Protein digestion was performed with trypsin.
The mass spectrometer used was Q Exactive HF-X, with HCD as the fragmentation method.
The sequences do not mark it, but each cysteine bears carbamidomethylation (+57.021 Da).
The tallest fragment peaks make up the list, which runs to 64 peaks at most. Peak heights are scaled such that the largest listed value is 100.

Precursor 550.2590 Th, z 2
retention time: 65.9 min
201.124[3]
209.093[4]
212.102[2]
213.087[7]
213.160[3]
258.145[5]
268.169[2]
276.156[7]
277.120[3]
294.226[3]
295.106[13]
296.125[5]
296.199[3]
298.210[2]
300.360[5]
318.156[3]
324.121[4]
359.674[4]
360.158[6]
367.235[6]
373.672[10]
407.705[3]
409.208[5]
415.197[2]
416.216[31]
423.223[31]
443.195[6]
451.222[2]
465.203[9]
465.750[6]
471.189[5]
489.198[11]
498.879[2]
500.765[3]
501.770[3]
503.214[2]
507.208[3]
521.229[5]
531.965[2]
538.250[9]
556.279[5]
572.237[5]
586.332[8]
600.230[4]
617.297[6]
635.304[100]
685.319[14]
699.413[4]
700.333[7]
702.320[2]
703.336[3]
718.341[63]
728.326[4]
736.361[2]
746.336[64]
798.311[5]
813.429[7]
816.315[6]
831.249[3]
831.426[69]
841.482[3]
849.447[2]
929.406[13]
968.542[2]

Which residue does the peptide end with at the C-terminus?
Residue: lysine (K).

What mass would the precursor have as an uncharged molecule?
Subtract 1.00728 from the m/z and multiply the result by 2: 1098.503 Da.

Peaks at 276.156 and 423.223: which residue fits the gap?
Delta = 147.067; match: phenylalanine (F) (residue mass 147.068).

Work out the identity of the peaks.
276.156 = y2; 423.223 = y3; 538.250 = y4; 635.304 = y5; 318.156 = y5^2; 816.315 = y6; 929.406 = y7; 465.203 = b4; 258.145 = y2-H2O; 521.229 = y4-NH3; 617.297 = y5-H2O; 718.341 = y6-H3PO4; 798.311 = y6-H2O; 359.674 = y6-H3PO4^2; 831.426 = y7-H3PO4; 416.216 = y7-H3PO4^2; 465.750 = y8-H3PO4^2; 367.235 = b4-H3PO4; 213.087 = int. PD; 213.160 = int. VI; 277.120 = int. FE; 295.106 = int. IT(+79.97); 360.158 = int. PDF; 489.198 = int. PDFE

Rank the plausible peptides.
AVIT(+79.97)PDFEK (0.99)

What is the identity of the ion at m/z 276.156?
The m/z 276.156 peak is y2, meaning the last 2 residues (EK), charge 1+.

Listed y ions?
y2, y3, y4, y5, y6 and y7.